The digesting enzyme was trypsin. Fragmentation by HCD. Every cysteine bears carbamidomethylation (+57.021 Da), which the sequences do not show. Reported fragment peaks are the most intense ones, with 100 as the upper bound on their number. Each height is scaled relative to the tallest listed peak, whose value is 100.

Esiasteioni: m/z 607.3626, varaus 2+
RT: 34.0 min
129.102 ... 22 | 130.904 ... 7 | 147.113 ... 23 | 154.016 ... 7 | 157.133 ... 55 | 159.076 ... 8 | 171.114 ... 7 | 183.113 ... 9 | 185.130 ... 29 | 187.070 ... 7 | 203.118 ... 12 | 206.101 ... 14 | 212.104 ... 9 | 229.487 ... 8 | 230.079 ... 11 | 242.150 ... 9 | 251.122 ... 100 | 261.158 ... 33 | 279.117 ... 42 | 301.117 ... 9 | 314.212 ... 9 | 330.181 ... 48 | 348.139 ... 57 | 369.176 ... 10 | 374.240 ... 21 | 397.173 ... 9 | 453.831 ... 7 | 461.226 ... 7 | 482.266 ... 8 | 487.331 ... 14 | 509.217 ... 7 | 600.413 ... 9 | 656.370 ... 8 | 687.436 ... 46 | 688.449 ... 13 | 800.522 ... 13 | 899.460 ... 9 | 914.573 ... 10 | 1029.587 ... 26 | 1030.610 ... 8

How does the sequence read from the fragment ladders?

From precursor m/z 607.3626 and charge 2+, the neutral mass comes to 1212.711 Da.

y series (read from the C-terminus; start 19.018, water plus a proton):
y1 147.113: +128.095 = K
y2 261.158: +114.045 = N
y3 374.240: +113.082 = L/I
y4 487.331: +113.091 = L/I
y5 600.413: +113.082 = L/I
y6 687.436: +87.023 = S
y7 800.522: +113.086 = L/I
y8 914.573: +114.051 = N
y9 1029.587: +115.014 = D
From the last y ion up to MH+: 184.13 = perhaps A + L/I (order unknown)

The steps fix [184.13 Da]DNLSLLLNK, where a mass stands for residues that they leave open. L is written for L/I.

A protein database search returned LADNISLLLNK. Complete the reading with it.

The gap of 184.13 is LA, calculated 184.121.
The peptide's calculated mass is 1212.708 Da.

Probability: 99%
Marked peaks: 147.11 y1; 261.16 y2; 374.24 y3; 487.33 y4; 600.41 y5; 687.44 y6; 800.52 y7; 914.57 y8; 1029.59 y9; 185.13 b2; 129.10 y1-H2O; 397.17 b4-NH3; 157.13 a2; 301.12 ADN internal; 314.21 ISL internal